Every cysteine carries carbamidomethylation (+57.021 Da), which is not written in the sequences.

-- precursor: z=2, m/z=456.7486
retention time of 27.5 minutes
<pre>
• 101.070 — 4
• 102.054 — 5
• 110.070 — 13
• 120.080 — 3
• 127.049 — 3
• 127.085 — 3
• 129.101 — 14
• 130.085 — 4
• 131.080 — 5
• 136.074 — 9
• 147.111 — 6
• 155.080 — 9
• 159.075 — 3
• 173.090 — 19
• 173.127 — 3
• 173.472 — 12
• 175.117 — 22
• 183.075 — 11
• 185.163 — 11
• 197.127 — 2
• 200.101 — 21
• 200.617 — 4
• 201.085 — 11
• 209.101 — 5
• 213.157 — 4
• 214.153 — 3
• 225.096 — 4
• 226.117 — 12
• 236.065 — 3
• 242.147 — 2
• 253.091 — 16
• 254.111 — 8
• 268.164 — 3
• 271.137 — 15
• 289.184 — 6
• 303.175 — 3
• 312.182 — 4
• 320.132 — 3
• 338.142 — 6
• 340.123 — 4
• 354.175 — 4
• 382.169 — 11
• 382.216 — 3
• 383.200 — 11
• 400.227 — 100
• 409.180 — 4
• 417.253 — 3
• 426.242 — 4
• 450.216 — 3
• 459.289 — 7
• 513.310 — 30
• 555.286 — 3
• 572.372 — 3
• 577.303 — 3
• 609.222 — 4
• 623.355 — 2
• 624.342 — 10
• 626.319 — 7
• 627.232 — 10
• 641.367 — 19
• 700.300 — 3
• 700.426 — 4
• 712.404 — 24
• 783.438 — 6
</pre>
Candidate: EAAQIPQR - very strong
PTMs: none | Calculated mass: 911.4825 Da | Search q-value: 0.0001 | Source protein: Integrin alpha-1 (ROHU_024312, A0A498MJY7) | Precursor neutral mass: 911.483 Da | Residues whose order the peaks leave open: none
Explained peaks: 400.227 [y3] | 513.310 [y4] | 712.404 [y6] | 175.117 [y1] | 200.101 [AQ internal] | 173.090 [a2] | 641.367 [y5] | 271.137 [AAQ internal] | 226.117 [PQ internal] | 183.075 [b2-H2O] | 201.085 [b2] | 382.169 [b4-H2O] | 383.200 [y3-NH3] | 624.342 [y5-NH3] | 254.111 [b3-H2O] | 783.438 [y7] | 102.054 [a1] | 101.070 [immonium Q] | 214.153 [QI-CO internal] | 303.175 [y2] | 382.216 [y3-H2O] | 242.147 [QI internal]
Further peaks fit a co-eluting peptide: DHSATDLAEHAAK [z=3] - 147.111 [y1] | 253.091 [b2] | 289.184 [y3] | 340.123 [b3] | 426.242 [y4] | 555.286 [y5] | 626.319 [y6] | 627.232 [b6]

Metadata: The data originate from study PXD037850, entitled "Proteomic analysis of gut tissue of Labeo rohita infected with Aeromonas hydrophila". The sample comes from Labeo rohita. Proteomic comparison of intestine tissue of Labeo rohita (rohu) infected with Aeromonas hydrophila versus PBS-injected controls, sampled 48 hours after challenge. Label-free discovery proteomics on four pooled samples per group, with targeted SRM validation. Conditions of this sample: material: intestine tissue; treatment: vehicle (PBS injection); time: 48 hours post infection. Proteolytic enzyme: trypsin. Spectra were acquired by HCD fragmentation; the instrument was Orbitrap Fusion.